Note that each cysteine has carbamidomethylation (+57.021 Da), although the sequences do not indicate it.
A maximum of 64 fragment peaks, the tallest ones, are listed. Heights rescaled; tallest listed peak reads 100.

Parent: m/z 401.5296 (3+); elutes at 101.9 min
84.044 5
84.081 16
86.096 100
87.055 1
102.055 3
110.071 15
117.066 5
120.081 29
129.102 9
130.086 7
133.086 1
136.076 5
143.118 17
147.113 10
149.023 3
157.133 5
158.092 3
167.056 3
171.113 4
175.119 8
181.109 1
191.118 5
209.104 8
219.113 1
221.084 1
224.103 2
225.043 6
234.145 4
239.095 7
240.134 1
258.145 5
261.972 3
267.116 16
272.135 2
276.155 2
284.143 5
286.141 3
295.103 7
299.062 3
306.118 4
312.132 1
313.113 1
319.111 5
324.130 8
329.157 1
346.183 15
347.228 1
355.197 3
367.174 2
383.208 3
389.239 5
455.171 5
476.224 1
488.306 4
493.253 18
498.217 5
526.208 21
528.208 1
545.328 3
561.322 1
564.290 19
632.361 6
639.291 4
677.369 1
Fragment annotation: imm L/I (86.10), imm N (87.06), imm H (110.07), imm F (120.08), y1-NH3 (158.09), y1 (175.12), a2 (181.11), AF-CO internal (191.12), b2 (209.10), AF internal (219.11), y2-NH3 (272.14), b3-H2O (306.12), b3 (324.13), y3-NH3 (329.16), y3 (346.18), b4 (455.17), y4-NH3 (476.22), y4 (493.25), a5 (498.22), b5 (526.21), y5 (564.29), b6 (639.29), y6 (677.37)
Candidates: {"HADMAIAFGNR": 0.99}
Molecular formula: C51H79N17O15S
Precursor error: +0.6 ppm
Cleavages seen: 8 of 10
From protein: 4-hydroxy-3-methylbut-2-en-1-yl diphosphate synthase (flavodoxin) (ispG, O25342)
Protein positions: 309-319
Organism: Helicobacter pylori
Order not shown by the fragments: H1-A2, G9-N10

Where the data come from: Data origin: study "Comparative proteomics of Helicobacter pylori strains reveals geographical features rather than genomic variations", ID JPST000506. Sample details: organism: Helicobacter pylori. Digested with trypsin.